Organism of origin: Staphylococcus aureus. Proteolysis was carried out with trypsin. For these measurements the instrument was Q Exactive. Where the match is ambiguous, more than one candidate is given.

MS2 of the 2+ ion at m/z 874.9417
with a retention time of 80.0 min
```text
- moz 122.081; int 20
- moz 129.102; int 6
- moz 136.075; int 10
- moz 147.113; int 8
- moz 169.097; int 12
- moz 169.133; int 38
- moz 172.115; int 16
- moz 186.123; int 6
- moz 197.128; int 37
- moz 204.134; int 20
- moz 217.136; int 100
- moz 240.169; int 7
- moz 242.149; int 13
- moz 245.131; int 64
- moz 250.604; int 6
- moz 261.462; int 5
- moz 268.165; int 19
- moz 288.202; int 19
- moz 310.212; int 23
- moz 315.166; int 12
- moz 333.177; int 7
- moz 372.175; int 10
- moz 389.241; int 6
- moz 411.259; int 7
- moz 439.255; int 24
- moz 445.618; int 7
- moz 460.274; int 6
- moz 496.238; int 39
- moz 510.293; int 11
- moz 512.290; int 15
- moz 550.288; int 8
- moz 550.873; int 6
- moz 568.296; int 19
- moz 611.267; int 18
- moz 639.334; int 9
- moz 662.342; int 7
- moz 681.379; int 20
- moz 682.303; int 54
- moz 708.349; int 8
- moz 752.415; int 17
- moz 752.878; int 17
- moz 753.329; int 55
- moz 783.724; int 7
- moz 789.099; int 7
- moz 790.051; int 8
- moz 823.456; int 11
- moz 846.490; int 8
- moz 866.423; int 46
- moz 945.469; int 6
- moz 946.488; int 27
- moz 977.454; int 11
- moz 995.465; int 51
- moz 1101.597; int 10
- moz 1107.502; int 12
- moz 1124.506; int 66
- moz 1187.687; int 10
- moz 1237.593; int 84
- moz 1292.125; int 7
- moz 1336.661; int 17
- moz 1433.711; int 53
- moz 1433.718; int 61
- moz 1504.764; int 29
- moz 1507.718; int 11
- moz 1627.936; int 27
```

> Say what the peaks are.
147.113 -> y1, 204.134 -> y2, 333.177 -> y3, 496.238 -> y4, 611.267 -> y5, 682.303 -> y6, 866.423 -> y8, 995.465 -> y9, 1124.506 -> y10, 1237.593 -> y11, 1336.661 -> y12, 1433.718 -> y13, 1504.764 -> y14, 752.878 -> y14^2+, 245.131 -> b2, 512.290 -> b5, 129.102 -> y1-H2O, 186.123 -> y2-H2O, 315.166 -> y3-H2O, 977.454 -> y9-H2O, 708.349 -> y13-H2O^2+, 217.136 -> a2, 169.097 -> internal AP, 169.133 -> internal PV-CO, 197.128 -> internal PV, 268.165 -> internal APV, 310.212 -> internal PVL, 372.175 -> internal LEE, 439.255 -> internal PVLE, 568.296 -> internal PVLEE, 681.379 -> internal PVLEEL, 136.075 -> imm. Y

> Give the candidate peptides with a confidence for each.
MIAPVLEELAADYEGK
How sure: firm, 99%

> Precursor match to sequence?
The error is -0.8 ppm, given a calculated m/z of 874.9424.

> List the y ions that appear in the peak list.
y1, y2, y3, y4, y5, y6, y8, y9, y10, y11, y12, y13 and y14.

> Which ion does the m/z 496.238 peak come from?
You are looking at y4 at m/z 496.238, which corresponds to the last 4 residues (YEGK), charge 1+.

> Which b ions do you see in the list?
b2 and b5.